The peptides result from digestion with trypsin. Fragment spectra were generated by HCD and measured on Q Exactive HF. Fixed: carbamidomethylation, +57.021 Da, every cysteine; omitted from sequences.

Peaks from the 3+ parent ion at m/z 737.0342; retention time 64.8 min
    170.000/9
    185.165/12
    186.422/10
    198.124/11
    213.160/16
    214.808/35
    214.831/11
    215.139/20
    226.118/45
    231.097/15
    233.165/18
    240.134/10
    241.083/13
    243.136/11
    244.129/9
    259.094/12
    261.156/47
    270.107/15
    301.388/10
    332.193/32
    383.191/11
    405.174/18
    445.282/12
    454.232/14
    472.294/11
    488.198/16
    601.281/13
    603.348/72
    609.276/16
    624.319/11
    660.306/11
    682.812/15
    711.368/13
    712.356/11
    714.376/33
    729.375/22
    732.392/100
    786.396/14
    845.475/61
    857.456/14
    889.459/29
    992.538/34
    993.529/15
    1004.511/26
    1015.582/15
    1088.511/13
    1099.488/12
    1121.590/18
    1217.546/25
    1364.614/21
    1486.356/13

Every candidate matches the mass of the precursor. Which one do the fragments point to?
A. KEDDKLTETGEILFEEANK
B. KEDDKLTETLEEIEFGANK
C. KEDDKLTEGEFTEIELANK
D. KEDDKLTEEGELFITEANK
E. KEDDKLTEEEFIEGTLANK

KEDDKLTEEEFIEGTLANK, candidate E. b and y ions with a match: 4 for A, 5 for B, 5 for C, 6 for D and 15 for E.

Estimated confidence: 99%
Peak assignments:
mz,ion
215.14,int. LT
231.10,int. TE
240.13,b2-H2O
241.08,int. EE-H2O
243.14,int. IE
244.13,y2-NH3
259.09,int. EE
261.16,y2
332.19,y3
445.28,y4
488.20,b4
603.35,y6
609.28,b10++
682.81,b11++
711.37,b6-H2O
712.36,b6-NH3
714.38,y7-H2O
729.38,b6
732.39,y7
845.48,y8
992.54,y9
1088.51,b9
1121.59,y10
1217.55,b10
1364.61,b11